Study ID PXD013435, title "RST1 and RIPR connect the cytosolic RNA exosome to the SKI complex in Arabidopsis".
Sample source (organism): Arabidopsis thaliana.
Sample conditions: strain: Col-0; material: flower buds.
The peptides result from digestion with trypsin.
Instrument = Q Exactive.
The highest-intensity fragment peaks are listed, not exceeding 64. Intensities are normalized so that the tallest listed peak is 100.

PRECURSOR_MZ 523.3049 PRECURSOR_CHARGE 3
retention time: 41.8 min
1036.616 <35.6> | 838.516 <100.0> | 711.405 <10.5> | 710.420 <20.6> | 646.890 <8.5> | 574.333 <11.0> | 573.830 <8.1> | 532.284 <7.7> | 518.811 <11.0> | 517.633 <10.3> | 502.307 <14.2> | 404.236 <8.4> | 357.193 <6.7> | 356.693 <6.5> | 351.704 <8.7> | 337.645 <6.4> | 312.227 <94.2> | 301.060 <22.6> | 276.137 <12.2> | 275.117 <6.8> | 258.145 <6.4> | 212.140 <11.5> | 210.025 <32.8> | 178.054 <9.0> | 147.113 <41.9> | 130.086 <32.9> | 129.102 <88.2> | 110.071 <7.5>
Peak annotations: {"y1-18": 129.102, "y1-17": 130.086, "y1": 147.113, "b2-64": 212.140, "y2-18": 258.145, "b2": 276.137, "b6-18^2": 356.693, "b3": 404.236, "parent-17^3": 517.633, "y9^2": 518.811, "b4": 532.284, "y10-18^2": 573.830, "y10-17^2": 574.333, "b11^2": 646.890, "b12^2": 711.405, "y7": 838.516, "y9": 1036.616}
Peptide call: M(+15.99)KKQPTPLRPVEK 99%
Modifications: oxidation on M1; Calculated mass: 1566.8916 Da; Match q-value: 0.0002; Precursor neutral mass: 1566.893 Da; Residues the ladder does not order: M1-K2, P5-T6, P7-V11